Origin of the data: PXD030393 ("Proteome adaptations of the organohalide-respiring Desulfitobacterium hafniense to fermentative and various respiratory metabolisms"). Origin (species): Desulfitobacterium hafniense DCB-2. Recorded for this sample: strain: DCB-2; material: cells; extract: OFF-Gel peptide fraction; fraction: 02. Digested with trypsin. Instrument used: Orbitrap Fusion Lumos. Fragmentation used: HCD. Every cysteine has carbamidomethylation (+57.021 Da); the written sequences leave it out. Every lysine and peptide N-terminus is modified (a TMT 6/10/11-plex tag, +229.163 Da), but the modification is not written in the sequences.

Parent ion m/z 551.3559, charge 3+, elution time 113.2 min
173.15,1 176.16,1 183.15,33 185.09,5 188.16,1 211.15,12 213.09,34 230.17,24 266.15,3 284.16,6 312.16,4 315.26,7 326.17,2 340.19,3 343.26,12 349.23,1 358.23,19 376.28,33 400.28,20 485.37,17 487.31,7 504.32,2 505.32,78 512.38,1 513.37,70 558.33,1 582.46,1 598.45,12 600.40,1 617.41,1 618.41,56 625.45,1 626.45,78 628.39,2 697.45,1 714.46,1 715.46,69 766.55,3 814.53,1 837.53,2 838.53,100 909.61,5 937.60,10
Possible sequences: {"IGLLPDVPLEK": "99%"}
Molecular formula: C72[13C]8H136N14[15N]2O20; Calculated monoisotopic mass: 1651.0326 Da; Precursor neutral mass: 1651.046 Da
Fragment matches: y_1 (376.28), y_2 (505.32), y_3 (618.41), y_4 (715.46), y_4++ (358.23), y_5 (814.53), b_1 (343.26), b_2 (400.28), b_3 (513.37), b_4 (626.45), b_6 (838.53), b_7 (937.60), y_2-H2O (487.31), y_3-H2O (600.40), y_4-H2O (697.45), y_4-H2O++ (349.23), a_1 (315.26), a_3 (485.37), a_4 (598.45), a_7 (909.61), int LP-CO (183.15), int PD-CO (185.09), int LP (211.15), int PD (213.09), int PDV (312.16), int LPD (326.17), int PLE (340.19), cleaved tag (230.17)